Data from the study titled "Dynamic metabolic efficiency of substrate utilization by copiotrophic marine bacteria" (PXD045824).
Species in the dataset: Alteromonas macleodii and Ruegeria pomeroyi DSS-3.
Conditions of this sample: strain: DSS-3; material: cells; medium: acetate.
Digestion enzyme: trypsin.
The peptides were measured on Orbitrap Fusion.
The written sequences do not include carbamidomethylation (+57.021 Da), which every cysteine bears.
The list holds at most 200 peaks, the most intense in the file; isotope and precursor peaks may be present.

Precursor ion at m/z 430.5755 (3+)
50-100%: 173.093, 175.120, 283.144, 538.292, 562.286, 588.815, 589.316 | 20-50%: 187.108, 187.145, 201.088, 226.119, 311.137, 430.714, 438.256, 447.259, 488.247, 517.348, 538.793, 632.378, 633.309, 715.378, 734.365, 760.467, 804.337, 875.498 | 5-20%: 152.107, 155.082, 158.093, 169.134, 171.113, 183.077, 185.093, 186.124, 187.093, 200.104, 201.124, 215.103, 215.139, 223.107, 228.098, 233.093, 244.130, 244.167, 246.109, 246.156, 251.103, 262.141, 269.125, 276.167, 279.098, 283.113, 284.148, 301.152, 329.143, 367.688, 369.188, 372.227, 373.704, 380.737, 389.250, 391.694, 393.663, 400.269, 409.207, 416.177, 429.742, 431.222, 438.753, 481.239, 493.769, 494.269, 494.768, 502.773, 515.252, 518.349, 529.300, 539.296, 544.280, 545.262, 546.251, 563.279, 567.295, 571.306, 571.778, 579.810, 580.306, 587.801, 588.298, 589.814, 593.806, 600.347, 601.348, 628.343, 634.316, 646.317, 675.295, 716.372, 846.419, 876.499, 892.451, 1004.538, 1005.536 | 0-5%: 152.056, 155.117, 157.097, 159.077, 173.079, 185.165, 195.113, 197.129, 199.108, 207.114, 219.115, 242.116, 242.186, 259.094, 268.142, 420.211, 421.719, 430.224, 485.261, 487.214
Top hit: LTAEDKDKITR (prob. 90%)
Chemical formula: C54H96N16O20
Theoretical neutral mass: 1288.6987 Da
Intensity explained: 40%
Protein match: Transcriptional regulator, TetR family (SPO3299, Q5LNB3)
Protein positions: 3-13
Taxon: Ruegeria pomeroyi
Precursor neutral mass: 1288.705 Da
Order taken from the database: none
Ion assignments: 538.292 = y9++, 588.815 = y10++, 589.316 = y10++ isotope, 175.120 = y1, 538.793 = y9++ isotope, 632.378 = y5, 438.256 = y7++, 517.348 = y4, 187.145 = a2, 875.498 = y7, 760.467 = y6, 1004.538 = y8, 493.769 = y8-H2O++, 380.737 = y6++, 539.296 = y9++ 2nd isotope, 502.773 = y8++, 215.139 = b2, 438.753 = y7++ isotope, 589.814 = y10++ 2nd isotope, 276.167 = y2, 389.250 = y3, 494.269 = y8-H2O++ isotope, 186.124 = y3-H2O++, 876.499 = y7 isotope, 518.349 = y4 isotope, 494.768 = y8-H2O++ 2nd isotope, 579.810 = y10-H2O++, 580.306 = y10-H2O++ isotope, 158.093 = y1-NH3, 1005.536 = y8 isotope, 372.227 = y3-NH3, 197.129 = b2-H2O